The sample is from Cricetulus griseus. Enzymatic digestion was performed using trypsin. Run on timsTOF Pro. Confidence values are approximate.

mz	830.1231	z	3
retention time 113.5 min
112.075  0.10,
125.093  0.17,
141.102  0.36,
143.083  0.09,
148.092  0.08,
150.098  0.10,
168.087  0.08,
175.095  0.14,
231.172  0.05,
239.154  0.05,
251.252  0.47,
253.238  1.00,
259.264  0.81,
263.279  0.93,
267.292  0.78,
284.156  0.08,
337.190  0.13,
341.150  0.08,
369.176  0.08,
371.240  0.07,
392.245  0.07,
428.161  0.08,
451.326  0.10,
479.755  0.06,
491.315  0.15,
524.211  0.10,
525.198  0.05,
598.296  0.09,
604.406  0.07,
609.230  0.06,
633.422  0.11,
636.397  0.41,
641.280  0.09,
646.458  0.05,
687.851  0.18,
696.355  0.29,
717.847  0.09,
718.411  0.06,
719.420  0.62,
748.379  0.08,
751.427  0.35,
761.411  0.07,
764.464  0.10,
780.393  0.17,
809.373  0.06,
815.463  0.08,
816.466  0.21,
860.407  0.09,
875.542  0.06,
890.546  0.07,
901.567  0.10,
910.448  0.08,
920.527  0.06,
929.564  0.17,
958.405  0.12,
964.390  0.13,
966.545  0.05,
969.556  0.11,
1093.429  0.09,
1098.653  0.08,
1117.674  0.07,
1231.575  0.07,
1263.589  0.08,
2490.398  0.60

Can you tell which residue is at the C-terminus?
Lysine [K].

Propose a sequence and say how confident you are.
[+304.2071]-SVIDPIPAPAGDSNVDGGAK[+304.2071] [0.99]

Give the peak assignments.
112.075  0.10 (?),
125.093  0.17 (?),
141.102  0.36 (?),
143.083  0.09 (?),
148.092  0.08 (?),
150.098  0.10 (?),
168.087  0.08 (?),
175.095  0.14 (?),
231.172  0.05 (?),
239.154  0.05 (?),
251.252  0.47 (?),
253.238  1.00 (?),
259.264  0.81 (?),
263.279  0.93 (?),
267.292  0.78 (?),
284.156  0.08 (?),
337.190  0.13 (?),
341.150  0.08 (?),
369.176  0.08 (?),
371.240  0.07 (?),
392.245  0.07 (b1),
428.161  0.08 (?),
451.326  0.10 (y1),
479.755  0.06 (?),
491.315  0.15 (b2),
524.211  0.10 (?),
525.198  0.05 (?),
598.296  0.09 (?),
604.406  0.07 (b3),
609.230  0.06 (?),
633.422  0.11 (?),
636.397  0.41 (y4),
641.280  0.09 (?),
646.458  0.05 (?),
687.851  0.18 (y12-NH3(2+)),
696.355  0.29 (y12(2+)),
717.847  0.09 (?),
718.411  0.06 (?),
719.420  0.62 (b4),
748.379  0.08 (?),
751.427  0.35 (y5),
761.411  0.07 (?),
764.464  0.10 (?),
780.393  0.17 (y14(2+)),
809.373  0.06 (?),
815.463  0.08 (?),
816.466  0.21 (b5),
860.407  0.09 (?),
875.542  0.06 (?),
890.546  0.07 (?),
901.567  0.10 (a6),
910.448  0.08 (?),
920.527  0.06 (?),
929.564  0.17 (b6),
958.405  0.12 (?),
964.390  0.13 (?),
966.545  0.05 (?),
969.556  0.11 (?),
1093.429  0.09 (?),
1098.653  0.08 (?),
1117.674  0.07 (?),
1231.575  0.07 (?),
1263.589  0.08 (?),
2490.398  0.60 (?)